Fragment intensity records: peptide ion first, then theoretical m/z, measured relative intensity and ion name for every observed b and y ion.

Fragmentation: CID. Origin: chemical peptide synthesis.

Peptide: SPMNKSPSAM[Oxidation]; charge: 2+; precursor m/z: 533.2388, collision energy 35
166.0532	41	y1
185.0921	18	b2
237.0903	29	y2
316.1326	9	b3
323.1549	2	b6++
324.1224	8	y3
371.6812	1	b7++
375.6762	2	y7++
415.1973	3	b8++
421.1751	100	y4
430.1755	31	b4
441.1964	80	y8++
450.7158	22	b9++
489.7228	73	y9++
508.2072	66	y5
558.2704	49	b5
636.3021	52	y6
645.3025	64	b6
742.3552	8	b7
750.3451	93	y7
829.3873	27	b8
881.3856	55	y8
900.4244	93	b9
978.4383	1	y9

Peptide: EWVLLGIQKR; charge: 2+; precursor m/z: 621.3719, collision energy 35
175.1190	1	y1
301.1927	1	y5++
303.2139	3	y2
316.1292	13	b2
357.7347	4	y6++
414.2767	10	y7++
415.1976	19	b3
431.2725	14	y3
463.8109	24	y8++
528.2817	13	b4
534.3160	1	b9++
544.3566	13	y4
556.8506	26	y9++
601.3780	100	y5
641.3657	7	b5
698.3872	4	b6
714.4621	48	y6
811.4713	4	b7
827.5461	49	y7
926.6146	23	y8
939.5298	1	b8
1067.6248	3	b9
1112.6938	2	y9

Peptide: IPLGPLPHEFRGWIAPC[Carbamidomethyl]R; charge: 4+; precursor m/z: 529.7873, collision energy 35
168.0784	1	y2++
175.1190	1	y1
211.1441	8	b2
216.6048	1	y3++
252.1234	1	y4++
324.2282	2	b3
335.1496	1	y2
339.1800	1	y8+++
381.2496	3	b4
388.2028	1	y9+++
413.2527	3	b8++
419.9083	1	b11+++
430.2158	1	y7++
431.2170	1	y10+++
432.2024	5	y3
476.9033	1	y11+++
477.7740	6	b9++
478.3024	3	b5
500.9419	3	b13+++
508.2664	2	y8++
509.2542	11	y12+++
538.6365	1	b14+++
546.9489	1	y13+++
551.3082	1	b10++
581.8005	6	y9++
591.3865	2	b6
598.3070	1	y15+++
616.3235	1	y5
629.3588	1	b11++
646.3218	12	y10++
668.3526	100	y17+++
688.4392	2	b7
714.8513	6	y11++
750.9092	1	b13++
763.3777	13	y12++
802.4028	1	y6
807.4512	1	b14++
819.9197	1	y13++
825.4981	1	b8
842.9697	1	b15++
859.4243	1	y7
868.4461	2	y14++
896.9568	6	y15++
953.4989	1	y16++
954.5407	1	b9
971.5115	1	b17++
1291.6365	1	y10

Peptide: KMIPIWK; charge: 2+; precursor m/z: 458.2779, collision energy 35
147.1128	4	y1
260.1427	4	b2
272.1681	1	y4++
292.1855	1	b5++
328.7101	1	y5++
333.1921	13	y2
373.2268	14	b3
385.2251	1	b6++
394.2304	1	y6++
446.2762	1	y3
470.2795	1	b4
543.3289	55	y4
583.3636	9	b5
656.4130	47	y5
769.4429	12	b6
787.4535	100	y6

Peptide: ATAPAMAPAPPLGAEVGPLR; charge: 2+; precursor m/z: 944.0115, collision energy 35
288.2030	1	y2
341.1819	1	b4
385.2558	1	y3
412.2191	1	b5
442.2773	6	y4
504.7955	1	y10++
541.3456	3	y5
543.2595	6	b6
553.3218	2	y11++
614.2966	14	b7
637.3668	2	y13++
670.3882	2	y6
672.8853	2	y14++
711.3494	1	b8
738.4056	2	y15++
741.4254	1	y7
773.9241	1	y16++
782.3865	13	b9
798.4468	3	y8
822.4505	55	y17++
857.9691	7	y18++
879.4393	1	b10
908.4929	1	y19++
911.5309	1	y9
976.4921	1	b11
1008.5837	1	y10
1089.5762	2	b12
1105.6365	34	y11
1146.5975	1	b13
1176.6736	2	y12
1217.6348	1	b14
1273.7263	100	y13
1344.7634	18	y14
1346.6772	4	b15
1445.7457	3	b16
1475.8040	2	y15
1502.7672	1	b17
1546.8411	1	y16
1599.8199	1	b18
1643.8938	1	y17
1712.9041	1	b19
1714.9309	1	y18